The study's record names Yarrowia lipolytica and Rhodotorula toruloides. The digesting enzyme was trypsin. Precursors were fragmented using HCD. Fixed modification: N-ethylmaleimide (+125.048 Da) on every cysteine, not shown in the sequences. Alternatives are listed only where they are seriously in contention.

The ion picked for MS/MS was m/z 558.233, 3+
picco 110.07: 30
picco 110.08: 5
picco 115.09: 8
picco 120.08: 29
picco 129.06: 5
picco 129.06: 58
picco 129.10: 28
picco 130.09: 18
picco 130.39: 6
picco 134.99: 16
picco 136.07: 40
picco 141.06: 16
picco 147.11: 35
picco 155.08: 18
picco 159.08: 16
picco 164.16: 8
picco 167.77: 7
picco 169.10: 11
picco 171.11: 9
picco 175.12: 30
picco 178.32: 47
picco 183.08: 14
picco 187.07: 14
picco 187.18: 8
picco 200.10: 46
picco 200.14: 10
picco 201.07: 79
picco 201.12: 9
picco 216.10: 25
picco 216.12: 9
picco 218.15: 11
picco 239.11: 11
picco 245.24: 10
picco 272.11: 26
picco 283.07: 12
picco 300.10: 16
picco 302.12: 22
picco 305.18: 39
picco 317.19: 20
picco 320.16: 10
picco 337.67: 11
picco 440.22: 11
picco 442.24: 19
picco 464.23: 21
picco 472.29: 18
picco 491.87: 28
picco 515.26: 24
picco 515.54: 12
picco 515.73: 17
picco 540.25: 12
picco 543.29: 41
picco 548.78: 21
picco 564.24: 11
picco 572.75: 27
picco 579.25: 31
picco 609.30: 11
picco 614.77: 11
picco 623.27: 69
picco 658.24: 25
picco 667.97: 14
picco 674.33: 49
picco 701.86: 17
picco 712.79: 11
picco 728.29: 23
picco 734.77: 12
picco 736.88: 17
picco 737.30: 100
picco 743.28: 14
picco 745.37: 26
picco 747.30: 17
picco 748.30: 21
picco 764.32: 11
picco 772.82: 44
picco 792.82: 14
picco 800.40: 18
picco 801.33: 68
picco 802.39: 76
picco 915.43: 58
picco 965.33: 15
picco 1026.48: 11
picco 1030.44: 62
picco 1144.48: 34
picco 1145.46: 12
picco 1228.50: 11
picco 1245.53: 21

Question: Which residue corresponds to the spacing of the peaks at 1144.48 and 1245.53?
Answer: The gap is 101.05, which matches threonine (T), residue mass 101.05.

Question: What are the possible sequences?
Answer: AGACTNCGAMTHSAK
Confidence: 99%
Close rivals: none

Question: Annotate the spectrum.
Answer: immonium H (110.07), b2+ (129.06), y1-H2O+ (129.10), y1-NH3+ (130.09), SA-H2O internal (141.06), y1+ (147.11), SA internal (159.08), b3+ (200.10), y2-H2O+ (200.14), y2-NH3+ (201.12), TN internal (216.10), y2+ (218.15), TH internal (239.11), AC-CO internal (272.11), AC internal (300.10), y3+ (305.18), y6++ (337.67), y4+ (442.24), y12+++ (491.87), y13+++ (515.54), y9++ (515.73), y5+ (543.29), y10-NH3++ (564.24), y10++ (572.75), y11-NH3++ (614.77), y11++ (623.27), y6+ (674.33), y12-H2O++ (728.29), y12++ (737.30), y7+ (745.37), y13++ (772.82), y14-NH3++ (792.82), y14++ (801.33), y8+ (802.39), y9+ (1030.44), y10+ (1144.48), y11-NH3+ (1228.50), y11+ (1245.53)